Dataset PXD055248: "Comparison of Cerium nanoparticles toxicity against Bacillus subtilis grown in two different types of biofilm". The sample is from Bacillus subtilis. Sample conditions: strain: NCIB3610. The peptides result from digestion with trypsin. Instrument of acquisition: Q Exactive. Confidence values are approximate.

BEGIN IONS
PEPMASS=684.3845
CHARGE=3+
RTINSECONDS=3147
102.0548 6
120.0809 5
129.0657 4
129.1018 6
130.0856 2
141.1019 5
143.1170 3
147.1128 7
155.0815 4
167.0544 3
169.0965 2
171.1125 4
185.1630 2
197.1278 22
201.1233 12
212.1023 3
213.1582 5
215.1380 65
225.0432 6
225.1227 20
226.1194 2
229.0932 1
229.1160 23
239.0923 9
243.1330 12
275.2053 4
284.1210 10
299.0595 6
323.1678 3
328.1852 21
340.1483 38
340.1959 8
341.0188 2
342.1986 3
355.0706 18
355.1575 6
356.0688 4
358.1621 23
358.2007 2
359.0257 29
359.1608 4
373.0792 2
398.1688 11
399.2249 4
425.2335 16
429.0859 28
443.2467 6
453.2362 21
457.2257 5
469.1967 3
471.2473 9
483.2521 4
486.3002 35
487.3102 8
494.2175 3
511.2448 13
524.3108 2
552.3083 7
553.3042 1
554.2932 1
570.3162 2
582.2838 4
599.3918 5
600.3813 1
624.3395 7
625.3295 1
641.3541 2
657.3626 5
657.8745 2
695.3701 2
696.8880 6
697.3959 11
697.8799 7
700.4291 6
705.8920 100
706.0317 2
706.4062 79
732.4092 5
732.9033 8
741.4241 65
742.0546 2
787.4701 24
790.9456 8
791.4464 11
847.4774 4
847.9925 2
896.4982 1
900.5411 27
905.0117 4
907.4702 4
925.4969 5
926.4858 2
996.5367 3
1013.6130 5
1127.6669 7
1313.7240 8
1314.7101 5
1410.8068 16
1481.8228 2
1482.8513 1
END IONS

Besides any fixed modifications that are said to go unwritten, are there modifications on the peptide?
No.

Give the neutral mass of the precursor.
It comes to 2050.132 Da, via (m/z − 1.00728) × 3.

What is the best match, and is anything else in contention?
EIDLVAPGENILSTLPNKK
How sure: high
Alternatives: none

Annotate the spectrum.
{"102.0548": "a1", "129.1018": "y1-H2O", "130.0856": "y1-NH3", "141.1019": "AP-CO internal", "143.1170": "VA-CO internal", "147.1128": "y1", "155.0815": "PG internal", "169.0965": "AP internal", "171.1125": "VA internal", "185.1630": "LV-CO internal", "201.1233": "LS internal", "212.1023": "PN internal", "213.1582": "LV internal", "215.1380": "a2", "225.1227": "b2-H2O", "226.1194": "APG internal", "229.1160": "ID internal", "243.1330": "b2", "275.2053": "y2", "284.1210": "PGE internal", "328.1852": "DLV internal", "340.1483": "b3-H2O", "340.1959": "PNK internal", "342.1986": "IDL internal", "355.1575": "APGE internal", "358.1621": "b3", "398.1688": "PGEN internal", "399.2249": "DLVA internal", "443.2467": "a4", "453.2362": "b4-H2O", "471.2473": "b4", "486.3002": "y4", "552.3083": "b5-H2O", "570.3162": "b5", "599.3918": "y5", "641.3541": "b6", "657.3626": "y12++", "696.8880": "y13-H2O++", "697.3959": "y13-NH3++", "700.4291": "y6", "705.8920": "y13++", "732.4092": "y14-H2O++", "732.9033": "y14-NH3++", "741.4241": "y14++", "787.4701": "y7", "790.9456": "y15++", "791.4464": "y15++ iso1", "896.4982": "y17-NH3++", "900.5411": "y8", "905.0117": "y17++", "1127.6669": "y10", "1313.7240": "y12", "1410.8068": "y13", "1481.8228": "y14"}

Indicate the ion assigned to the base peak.
The ion y13++ gives the peak at m/z 705.8920; it corresponds to the last 13 residues (PGENILSTLPNKK), charge 2+.

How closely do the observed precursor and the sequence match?
Against the calculated m/z of 684.3843, the error is +0.3 ppm.

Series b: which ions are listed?
b2, b3, b4, b5 and b6.

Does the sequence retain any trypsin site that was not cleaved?
Number missed: 1, directly after K18.